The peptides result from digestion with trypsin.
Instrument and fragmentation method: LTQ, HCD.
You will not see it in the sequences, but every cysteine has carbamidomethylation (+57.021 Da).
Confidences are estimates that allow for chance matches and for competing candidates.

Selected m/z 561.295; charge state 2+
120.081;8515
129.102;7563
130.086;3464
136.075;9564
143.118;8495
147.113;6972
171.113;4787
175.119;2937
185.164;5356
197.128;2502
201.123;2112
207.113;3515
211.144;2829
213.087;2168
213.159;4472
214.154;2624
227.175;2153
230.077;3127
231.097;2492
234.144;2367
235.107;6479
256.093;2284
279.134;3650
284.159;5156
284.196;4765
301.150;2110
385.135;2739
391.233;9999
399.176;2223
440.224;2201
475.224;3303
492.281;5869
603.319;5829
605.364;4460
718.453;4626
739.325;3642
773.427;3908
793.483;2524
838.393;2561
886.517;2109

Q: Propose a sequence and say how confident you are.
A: GLLVDQFDSK
Chance of being right: 0.99

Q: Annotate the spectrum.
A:
* 147.113 = y1
* 234.144 = y2
* 739.325 = y6
* 838.393 = y7
* 171.113 = b2
* 284.196 = b3
* 129.102 = y1-H2O
* 130.086 = y1-NH3
* 143.118 = a2
* 120.081 = imm F

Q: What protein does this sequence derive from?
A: Patatin (At1g33270, A0A178W4A0), residues 230 to 239 (shared; other genes: 1).

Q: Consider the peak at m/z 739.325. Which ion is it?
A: That's y6 at m/z 739.325, in other words the last 6 residues (DQFDSK), charge 1+.

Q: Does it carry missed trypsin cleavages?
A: Count: 0.

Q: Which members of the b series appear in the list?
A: b2 and b3.